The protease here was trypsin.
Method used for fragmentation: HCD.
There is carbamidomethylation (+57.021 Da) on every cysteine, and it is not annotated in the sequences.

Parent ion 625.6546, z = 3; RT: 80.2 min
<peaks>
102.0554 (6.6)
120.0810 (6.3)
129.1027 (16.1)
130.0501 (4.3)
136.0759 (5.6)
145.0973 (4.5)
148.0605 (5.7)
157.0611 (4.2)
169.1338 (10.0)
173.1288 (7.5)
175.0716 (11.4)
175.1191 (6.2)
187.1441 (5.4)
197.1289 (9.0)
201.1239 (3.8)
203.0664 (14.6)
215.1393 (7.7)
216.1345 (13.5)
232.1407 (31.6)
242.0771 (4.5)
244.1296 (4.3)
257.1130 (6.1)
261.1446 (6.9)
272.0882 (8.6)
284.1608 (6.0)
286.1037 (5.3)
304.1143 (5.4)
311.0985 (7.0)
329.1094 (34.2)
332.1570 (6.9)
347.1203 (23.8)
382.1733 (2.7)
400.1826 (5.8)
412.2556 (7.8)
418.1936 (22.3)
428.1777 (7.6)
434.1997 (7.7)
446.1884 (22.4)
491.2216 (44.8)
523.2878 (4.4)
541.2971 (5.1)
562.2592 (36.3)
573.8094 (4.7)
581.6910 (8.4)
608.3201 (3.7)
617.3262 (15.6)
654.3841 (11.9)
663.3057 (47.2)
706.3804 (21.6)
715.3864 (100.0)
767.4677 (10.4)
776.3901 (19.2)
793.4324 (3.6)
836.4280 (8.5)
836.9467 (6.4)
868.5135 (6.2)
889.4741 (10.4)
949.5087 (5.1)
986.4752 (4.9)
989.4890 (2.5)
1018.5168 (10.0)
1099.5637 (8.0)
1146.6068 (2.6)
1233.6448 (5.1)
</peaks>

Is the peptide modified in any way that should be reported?
Modifications to report: none.

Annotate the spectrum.
ion	m/z
imm E	102.0554
int(VP-28)	169.1338
a2	175.0716
y1	175.1191
int(LT-28)	187.1441
int(VP)	197.1289
b2	203.0664
int(LT)	215.1393
int(SK)	216.1345
y2	232.1407
int(SGV)	244.1296
b3-18	272.0882
int(PVS)	284.1608
b4-18	329.1094
y7^2	332.1570
b4	347.1203
int(PVSK)	412.2556
a5	418.1936
b5-18	428.1777
y4	434.1997
b5	446.1884
y5	491.2216
int(PVSKE)	541.2971
y6	562.2592
y11^2	573.8094
y12-18^2	608.3201
y12^2	617.3262
int(PVSKEL)	654.3841
y7	663.3057
y14-18^2	706.3804
y14^2	715.3864
y8	776.3901
y16^2	793.4324
y17^2	836.9467
y9	889.4741
b10	986.4752
y10	1018.5168
b11	1099.5637
y11	1146.6068
y12	1233.6448

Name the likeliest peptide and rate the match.
DSSGVPVSKELLTAGSDGR [99%]

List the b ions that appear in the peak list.
b2, b4, b5, b10 and b11.

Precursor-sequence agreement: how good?
Theoretical m/z = 625.6533, thus error = +2.0 ppm.

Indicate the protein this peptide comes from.
NOP protein chaperone 1 (NOPCHAP1, Q8N5I9), residues 19 to 37.